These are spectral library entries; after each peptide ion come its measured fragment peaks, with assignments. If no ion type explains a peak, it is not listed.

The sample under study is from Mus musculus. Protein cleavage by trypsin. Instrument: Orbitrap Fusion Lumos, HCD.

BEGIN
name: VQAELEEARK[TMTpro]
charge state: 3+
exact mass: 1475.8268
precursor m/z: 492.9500
No. | Mass | height | assignment
1 | 211.107 | 220 | b2-NH3
2 | 228.134 | 315 | b2
3 | 305.215 | 236 | intact tag
4 | 339.733 | 147 | y3²⁺
5 | 404.253 | 148 | y4²⁺
6 | 451.319 | 270 | y1
7 | 468.775 | 260 | y5²⁺
8 | 525.317 | 292 | y6²⁺
9 | 580.834 | 83 | y7-H2O²⁺
10 | 589.838 | 292 | y7²⁺
11 | 625.357 | 999 | y8²⁺
12 | 680.875 | 284 | y9-NH3²⁺
13 | 689.391 | 139 | y9²⁺
END
P(correct): 99%

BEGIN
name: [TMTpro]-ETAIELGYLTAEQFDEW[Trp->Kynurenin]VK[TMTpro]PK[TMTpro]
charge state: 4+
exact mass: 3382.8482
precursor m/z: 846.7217
No. | Mass | height | assignment
1 | 102.055 | 81 | Imm-E
2 | 136.076 | 574 | Imm-Y
3 | 197.128 | 51 | int LT-H2O
4 | 215.138 | 53 | int LT
5 | 225.123 | 49 | int IE-H2O
6 | 240.098 | 49 | int EQ-H2O
7 | 243.134 | 53 | int IE
8 | 245.077 | 47 | int DE
9 | 258.108 | 64 | int EQ
10 | 305.214 | 149 | intact tag
11 | 334.176 | 48 | int LGY
12 | 434.258 | 71 | b1
13 | 451.321 | 184 | y1
14 | 490.841 | 391 | y3²⁺
15 | 530.365 | 98 | y2-H2O
16 | 535.305 | 113 | b2
17 | 540.375 | 139 | y4²⁺
18 | 548.373 | 999 | y2
19 | 606.342 | 472 | b3
20 | 626.901 | 57 | y5-NH3²⁺
21 | 635.413 | 110 | y5²⁺
22 | 691.431 | 69 | a4
23 | 699.935 | 131 | y6²⁺
24 | 719.426 | 561 | b4
25 | 722.451 | 73 | int W[Trp->Kynurenin]VK[TMTpro]
26 | 757.448 | 149 | y7²⁺
27 | 830.981 | 155 | y8²⁺
28 | 848.469 | 971 | b5
29 | 851.495 | 55 | int EW[Trp->Kynurenin]VK[TMTpro]
30 | 886.504 | 58 | y9-NH3²⁺
31 | 895.013 | 112 | y9²⁺
32 | 950.527 | 62 | y19³⁺
33 | 959.534 | 168 | y10²⁺
34 | 961.554 | 296 | b6
35 | 980.675 | 144 | y3
36 | 995.051 | 97 | y11²⁺
37 | 1018.575 | 786 | b7
38 | 1045.581 | 142 | y12²⁺
39 | 1079.745 | 47 | y4
40 | 1153.645 | 62 | a8
41 | 1181.638 | 210 | b8
42 | 1294.726 | 97 | b9
END
P(correct): 90%

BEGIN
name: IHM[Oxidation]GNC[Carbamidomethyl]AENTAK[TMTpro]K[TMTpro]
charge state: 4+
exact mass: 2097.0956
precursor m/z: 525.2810
No. | Mass | height | assignment
1 | 102.055 | 140 | Imm-E
2 | 110.071 | 116 | Imm-H
3 | 201.087 | 92 | int AE
4 | 216.097 | 86 | int NT
5 | 251.150 | 372 | b2
6 | 285.129 | 239 | b5²⁺
7 | 305.215 | 313 | intact tag
8 | 334.187 | 77 | b3-CH4SO
9 | 356.632 | 78 | b6-NH3²⁺
10 | 365.144 | 197 | b6²⁺
11 | 398.187 | 115 | b3
12 | 442.315 | 942 | y2²⁺
13 | 451.320 | 668 | y1
14 | 456.168 | 108 | int HM[Oxidation]GN
15 | 477.834 | 999 | y3²⁺
16 | 528.357 | 537 | y4²⁺
17 | 569.251 | 305 | b5
18 | 576.373 | 289 | y5-H2O²⁺
19 | 576.869 | 396 | y5-NH3²⁺
20 | 585.379 | 823 | y5²⁺
21 | 640.893 | 150 | y6-H2O²⁺
22 | 641.388 | 317 | y6-NH3²⁺
23 | 649.900 | 316 | y6²⁺
24 | 665.285 | 134 | b6-CH4SO
25 | 729.282 | 233 | b6
26 | 736.320 | 90 | b7-CH4SO
27 | 800.319 | 189 | b7
28 | 865.361 | 84 | b8-CH4SO
29 | 929.359 | 132 | b8
END
P(correct): 99%